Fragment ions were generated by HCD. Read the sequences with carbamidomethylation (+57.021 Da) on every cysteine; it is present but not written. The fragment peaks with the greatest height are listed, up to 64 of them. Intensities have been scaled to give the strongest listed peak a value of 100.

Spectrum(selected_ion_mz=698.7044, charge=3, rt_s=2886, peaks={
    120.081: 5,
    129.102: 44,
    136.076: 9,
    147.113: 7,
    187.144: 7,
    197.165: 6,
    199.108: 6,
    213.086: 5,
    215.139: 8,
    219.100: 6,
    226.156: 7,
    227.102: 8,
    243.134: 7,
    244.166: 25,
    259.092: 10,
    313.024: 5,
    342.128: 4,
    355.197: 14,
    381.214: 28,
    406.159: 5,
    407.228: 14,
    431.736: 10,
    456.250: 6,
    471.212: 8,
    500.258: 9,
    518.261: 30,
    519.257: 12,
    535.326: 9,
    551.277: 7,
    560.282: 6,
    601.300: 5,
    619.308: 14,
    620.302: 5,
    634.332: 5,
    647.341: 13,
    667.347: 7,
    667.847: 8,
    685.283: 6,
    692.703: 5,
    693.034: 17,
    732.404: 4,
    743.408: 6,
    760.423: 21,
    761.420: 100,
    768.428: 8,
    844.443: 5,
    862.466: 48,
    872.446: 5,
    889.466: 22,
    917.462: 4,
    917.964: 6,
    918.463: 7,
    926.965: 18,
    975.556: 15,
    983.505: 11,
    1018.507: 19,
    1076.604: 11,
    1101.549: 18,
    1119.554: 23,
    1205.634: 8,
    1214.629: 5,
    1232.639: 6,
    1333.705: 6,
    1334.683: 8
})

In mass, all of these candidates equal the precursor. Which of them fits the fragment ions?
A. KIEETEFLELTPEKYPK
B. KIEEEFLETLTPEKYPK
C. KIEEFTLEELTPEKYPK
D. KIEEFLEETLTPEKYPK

Best fit: D
Totals of matched b and y ions: 17 for A, 21 for B, 18 for C and 25 for D.

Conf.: 0.99
Interpreted peaks:
F immonium: 120.081
y1-H2O: 129.102
Y immonium: 136.076
y1: 147.113
internal TL-CO: 187.144
internal TP: 199.108
internal TL: 215.139
y2-H2O: 226.156
internal PE: 227.102
internal IE: 243.134
y2: 244.166
internal EE: 259.092
internal PEK: 355.197
y6^2: 381.214
internal EEF: 406.159
y3: 407.228
y7^2: 431.736
internal PEKY: 518.261
y4: 535.326
b9-H2O^2: 551.277
b9^2: 560.282
b5: 647.341
b11^2: 667.347
y11^2: 667.847
parent-H2O^3: 692.703
parent-NH3^3: 693.034
b6: 760.423
y6: 761.420
b14^2: 844.443
y7: 862.466
b7-NH3: 872.446
b7: 889.466
b15-NH3^2: 917.462
y15-H2O^2: 917.964
y15-NH3^2: 918.463
y15^2: 926.965
y8: 975.556
y16^2: 983.505
b8: 1018.507
y9: 1076.604
b9-H2O: 1101.549
b9: 1119.554
y10: 1205.634
b10-H2O: 1214.629
b10: 1232.639
b11: 1333.705
y11: 1334.683